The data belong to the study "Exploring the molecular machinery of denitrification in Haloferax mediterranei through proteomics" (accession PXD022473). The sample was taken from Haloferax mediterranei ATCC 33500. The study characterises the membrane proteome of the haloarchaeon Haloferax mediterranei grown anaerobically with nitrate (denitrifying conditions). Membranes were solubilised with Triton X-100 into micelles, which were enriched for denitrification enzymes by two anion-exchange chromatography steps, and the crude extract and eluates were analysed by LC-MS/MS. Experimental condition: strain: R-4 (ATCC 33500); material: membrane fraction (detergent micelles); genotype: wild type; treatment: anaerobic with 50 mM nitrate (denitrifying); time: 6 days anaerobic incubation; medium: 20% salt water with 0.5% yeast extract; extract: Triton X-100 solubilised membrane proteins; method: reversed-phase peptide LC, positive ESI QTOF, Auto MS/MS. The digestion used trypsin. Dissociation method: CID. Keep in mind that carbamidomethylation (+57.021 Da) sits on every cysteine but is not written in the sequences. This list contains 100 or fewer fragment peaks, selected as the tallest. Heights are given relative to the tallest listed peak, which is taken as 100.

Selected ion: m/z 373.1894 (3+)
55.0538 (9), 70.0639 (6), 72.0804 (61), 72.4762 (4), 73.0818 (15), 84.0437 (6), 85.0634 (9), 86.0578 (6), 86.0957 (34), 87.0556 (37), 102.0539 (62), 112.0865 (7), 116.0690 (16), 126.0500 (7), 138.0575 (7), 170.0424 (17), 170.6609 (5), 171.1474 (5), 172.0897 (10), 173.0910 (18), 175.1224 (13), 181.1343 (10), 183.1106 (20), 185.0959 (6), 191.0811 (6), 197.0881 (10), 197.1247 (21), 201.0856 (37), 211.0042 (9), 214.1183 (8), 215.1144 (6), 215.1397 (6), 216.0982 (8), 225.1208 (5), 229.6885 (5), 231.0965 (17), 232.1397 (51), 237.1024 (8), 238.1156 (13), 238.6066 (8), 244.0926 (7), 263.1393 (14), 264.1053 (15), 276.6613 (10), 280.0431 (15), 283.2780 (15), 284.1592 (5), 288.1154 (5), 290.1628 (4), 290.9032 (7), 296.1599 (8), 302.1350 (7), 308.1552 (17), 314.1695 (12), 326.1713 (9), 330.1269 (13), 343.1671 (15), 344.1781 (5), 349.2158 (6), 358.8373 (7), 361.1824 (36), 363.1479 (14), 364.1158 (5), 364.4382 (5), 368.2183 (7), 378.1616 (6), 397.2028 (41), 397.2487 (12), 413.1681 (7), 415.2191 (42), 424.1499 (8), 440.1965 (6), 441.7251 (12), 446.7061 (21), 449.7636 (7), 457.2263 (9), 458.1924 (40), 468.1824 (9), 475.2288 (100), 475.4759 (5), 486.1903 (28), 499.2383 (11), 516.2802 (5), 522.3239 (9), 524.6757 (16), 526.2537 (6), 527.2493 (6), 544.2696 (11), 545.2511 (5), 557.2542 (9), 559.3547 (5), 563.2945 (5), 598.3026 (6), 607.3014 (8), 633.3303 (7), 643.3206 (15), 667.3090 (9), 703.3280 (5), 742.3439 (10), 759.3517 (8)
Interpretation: AELTEVNEGR (prob. 99%)
Modifications: none; Chemical formula: C45H76N14O19; Precursor error: +4.7 ppm; Bonds covered: 8 of 9; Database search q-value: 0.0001; Protein match: succinate dehydrogenase (sdhA, I3R8D5); Position in protein: 287-296; Taxon: Haloferax mediterranei; Measured neutral mass: 1116.546 Da; Residues the ladder does not order: A1-E2
Peak identities:
  72.0804 V immonium
  84.0437 E-H2O immonium
  86.0957 L/I immonium
  87.0556 N immonium
  102.0539 E immonium
  112.0865 R-NH3 immonium
  172.0897 y_3-H2O^2+
  173.0910 a_2
  175.1224 y_1
  201.0856 b_2
  214.1183 int VN
  215.1144 y_2-NH3
  215.1397 int LT
  216.0982 int NE-CO
  231.0965 int TE
  232.1397 y_2
  238.1156 y_4^2+
  244.0926 int NE
  296.1599 b_3-H2O
  314.1695 b_3
  326.1713 int ELT-H2O
  343.1671 y_3-H2O
  344.1781 int ELT
  361.1824 y_3
  397.2028 b_4-H2O
  415.2191 b_4
  458.1924 y_4-NH3
  475.2288 y_4
  526.2537 b_5-H2O
  544.2696 b_5
  643.3206 b_6
  703.3280 y_6